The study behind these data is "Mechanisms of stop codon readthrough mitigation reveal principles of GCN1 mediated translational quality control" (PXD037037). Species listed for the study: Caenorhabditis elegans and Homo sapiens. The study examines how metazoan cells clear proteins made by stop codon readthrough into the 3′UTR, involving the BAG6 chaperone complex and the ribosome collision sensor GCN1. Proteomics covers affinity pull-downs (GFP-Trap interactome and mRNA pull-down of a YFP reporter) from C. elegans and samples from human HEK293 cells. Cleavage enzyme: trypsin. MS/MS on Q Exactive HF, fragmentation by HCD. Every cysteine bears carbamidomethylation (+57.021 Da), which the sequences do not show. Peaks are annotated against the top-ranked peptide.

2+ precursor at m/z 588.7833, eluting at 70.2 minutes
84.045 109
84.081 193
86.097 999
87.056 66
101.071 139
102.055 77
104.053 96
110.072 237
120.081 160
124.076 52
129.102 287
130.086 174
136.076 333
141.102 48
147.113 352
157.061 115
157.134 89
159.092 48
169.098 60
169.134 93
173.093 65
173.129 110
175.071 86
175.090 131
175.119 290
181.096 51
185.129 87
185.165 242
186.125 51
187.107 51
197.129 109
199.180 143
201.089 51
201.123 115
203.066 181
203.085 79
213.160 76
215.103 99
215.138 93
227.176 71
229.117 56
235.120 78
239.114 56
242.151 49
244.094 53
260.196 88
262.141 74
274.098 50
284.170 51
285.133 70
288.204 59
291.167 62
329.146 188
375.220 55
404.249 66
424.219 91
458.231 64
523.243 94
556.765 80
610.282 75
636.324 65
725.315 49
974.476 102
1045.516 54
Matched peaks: 84.045 [immonium E-H2O] | 86.097 [immonium L/I] | 102.055 [immonium E] | 104.053 [immonium M] | 175.090 [a2] | 175.119 [y1] | 203.085 [b2] | 288.204 [y2] | 974.476 [y8] | 1045.516 [y9]
Call: MAAEEDEILR
Reliability: 90%
Molecular formula: C48H81N13O19S
Monoisotopic mass: 1175.5492 Da
Share of listed intensity explained: 26%
Backbone bonds with an ion: 4 of 9
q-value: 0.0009
Protein match: Protein bicaudal D homolog (bicd-1, V6CJ04)
Position in protein: 211-220
Protein's organism: Caenorhabditis elegans
Order not fixed by the main ion series: A3-I8
Likely co-fragmented peptide: FHTHLLQYDGEGGYK (3+, m/z 588.95): 147.113 [y1] | 285.133 [b2] | 424.219 [y4] | 523.243 [b4] | 610.282 [y6] | 636.324 [b5] | 725.315 [y7]